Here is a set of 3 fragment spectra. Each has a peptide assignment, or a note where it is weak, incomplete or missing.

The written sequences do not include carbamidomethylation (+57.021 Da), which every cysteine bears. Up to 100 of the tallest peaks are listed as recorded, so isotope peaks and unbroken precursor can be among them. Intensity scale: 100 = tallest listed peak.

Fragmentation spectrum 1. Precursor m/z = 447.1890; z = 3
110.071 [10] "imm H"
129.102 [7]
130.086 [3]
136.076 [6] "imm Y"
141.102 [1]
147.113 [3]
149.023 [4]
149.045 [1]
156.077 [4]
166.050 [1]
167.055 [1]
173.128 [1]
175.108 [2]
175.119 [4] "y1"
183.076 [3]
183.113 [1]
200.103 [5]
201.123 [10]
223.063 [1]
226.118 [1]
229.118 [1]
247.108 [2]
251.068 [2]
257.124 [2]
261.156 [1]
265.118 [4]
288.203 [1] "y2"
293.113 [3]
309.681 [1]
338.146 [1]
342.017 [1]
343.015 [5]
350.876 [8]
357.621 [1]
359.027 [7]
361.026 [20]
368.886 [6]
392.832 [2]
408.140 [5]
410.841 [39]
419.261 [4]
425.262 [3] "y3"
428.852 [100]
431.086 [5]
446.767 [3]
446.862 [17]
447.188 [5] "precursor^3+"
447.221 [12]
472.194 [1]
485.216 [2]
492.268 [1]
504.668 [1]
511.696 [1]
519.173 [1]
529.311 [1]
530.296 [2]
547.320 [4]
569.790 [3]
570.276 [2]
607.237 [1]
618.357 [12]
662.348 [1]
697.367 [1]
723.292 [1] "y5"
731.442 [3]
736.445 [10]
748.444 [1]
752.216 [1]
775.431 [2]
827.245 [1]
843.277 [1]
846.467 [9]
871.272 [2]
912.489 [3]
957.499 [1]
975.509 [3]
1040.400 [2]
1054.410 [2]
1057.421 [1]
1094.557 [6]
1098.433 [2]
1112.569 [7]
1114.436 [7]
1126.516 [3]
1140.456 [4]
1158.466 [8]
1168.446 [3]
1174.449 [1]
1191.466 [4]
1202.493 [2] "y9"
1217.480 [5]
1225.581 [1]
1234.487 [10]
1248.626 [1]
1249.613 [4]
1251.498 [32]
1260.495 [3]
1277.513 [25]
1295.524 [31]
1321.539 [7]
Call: HTNYTMEHIR + a calcium ion in place of two protons (+37.947 Da) (site open) 0.35

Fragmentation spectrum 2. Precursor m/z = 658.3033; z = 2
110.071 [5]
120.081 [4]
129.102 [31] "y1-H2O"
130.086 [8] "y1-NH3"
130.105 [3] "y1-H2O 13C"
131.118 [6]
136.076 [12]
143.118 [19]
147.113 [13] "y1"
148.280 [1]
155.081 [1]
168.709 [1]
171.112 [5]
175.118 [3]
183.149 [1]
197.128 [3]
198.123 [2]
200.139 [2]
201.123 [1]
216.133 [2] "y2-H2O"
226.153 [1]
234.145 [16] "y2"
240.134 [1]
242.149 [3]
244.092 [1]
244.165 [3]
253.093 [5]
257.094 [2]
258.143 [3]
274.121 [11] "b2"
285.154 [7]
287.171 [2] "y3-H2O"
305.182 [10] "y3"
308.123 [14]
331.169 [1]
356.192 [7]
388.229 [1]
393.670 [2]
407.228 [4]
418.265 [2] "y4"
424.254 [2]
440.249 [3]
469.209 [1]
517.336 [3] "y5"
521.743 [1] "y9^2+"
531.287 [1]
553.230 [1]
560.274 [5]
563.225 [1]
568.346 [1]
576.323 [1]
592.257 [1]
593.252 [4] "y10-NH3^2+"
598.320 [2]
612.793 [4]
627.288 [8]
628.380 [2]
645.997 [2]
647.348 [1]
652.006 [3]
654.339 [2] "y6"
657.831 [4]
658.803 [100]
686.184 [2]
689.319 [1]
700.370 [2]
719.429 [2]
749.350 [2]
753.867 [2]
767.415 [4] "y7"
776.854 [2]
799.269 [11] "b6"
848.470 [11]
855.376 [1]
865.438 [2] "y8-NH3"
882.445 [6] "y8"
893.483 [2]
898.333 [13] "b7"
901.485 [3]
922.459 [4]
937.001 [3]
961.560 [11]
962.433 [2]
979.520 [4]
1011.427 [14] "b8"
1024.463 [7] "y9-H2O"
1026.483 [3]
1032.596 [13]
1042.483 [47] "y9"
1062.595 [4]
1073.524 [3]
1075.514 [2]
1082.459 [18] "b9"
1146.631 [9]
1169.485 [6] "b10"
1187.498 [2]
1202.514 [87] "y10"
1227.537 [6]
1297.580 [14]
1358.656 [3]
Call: ICCDLDVLASK, carrying a sodium ion in place of a proton (+21.982 Da) at an undetermined site 0.90
Species: Homo sapiens

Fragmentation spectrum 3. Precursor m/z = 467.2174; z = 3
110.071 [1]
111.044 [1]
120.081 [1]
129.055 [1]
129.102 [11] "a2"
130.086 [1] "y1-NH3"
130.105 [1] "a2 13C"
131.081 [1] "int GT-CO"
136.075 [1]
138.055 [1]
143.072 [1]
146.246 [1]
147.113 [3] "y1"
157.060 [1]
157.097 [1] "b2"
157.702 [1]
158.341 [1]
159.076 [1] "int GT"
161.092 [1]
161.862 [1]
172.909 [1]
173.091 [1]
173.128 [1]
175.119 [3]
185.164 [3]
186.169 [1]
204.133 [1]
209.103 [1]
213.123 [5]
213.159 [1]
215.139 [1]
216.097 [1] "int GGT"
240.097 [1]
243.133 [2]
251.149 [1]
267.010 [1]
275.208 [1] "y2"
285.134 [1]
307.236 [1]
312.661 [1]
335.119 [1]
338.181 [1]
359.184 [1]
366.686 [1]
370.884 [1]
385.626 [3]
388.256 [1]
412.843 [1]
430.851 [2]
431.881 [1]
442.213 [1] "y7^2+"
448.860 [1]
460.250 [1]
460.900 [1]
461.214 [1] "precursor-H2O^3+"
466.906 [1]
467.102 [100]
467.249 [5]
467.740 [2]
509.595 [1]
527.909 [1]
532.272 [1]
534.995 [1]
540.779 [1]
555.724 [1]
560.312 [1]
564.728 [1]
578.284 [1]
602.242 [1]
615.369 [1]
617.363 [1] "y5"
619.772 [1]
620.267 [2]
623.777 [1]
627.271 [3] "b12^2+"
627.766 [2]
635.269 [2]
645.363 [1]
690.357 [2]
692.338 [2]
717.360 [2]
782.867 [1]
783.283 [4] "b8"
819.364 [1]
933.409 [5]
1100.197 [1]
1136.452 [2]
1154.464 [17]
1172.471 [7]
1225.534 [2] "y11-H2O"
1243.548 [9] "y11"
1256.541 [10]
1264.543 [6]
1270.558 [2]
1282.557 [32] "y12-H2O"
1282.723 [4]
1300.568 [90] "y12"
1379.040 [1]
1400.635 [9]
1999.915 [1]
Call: VGGTSDVEVNEKK, carrying a calcium ion in place of two protons (+37.947 Da) at an undetermined site 0.40

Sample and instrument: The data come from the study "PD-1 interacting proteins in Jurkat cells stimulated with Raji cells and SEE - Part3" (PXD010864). This one is from Homo sapiens. The protease here was trypsin. Measured on Orbitrap Fusion Lumos. These are deconvoluted peaks, so an ion of higher charge, the precursor included, can appear at its 1+ m/z.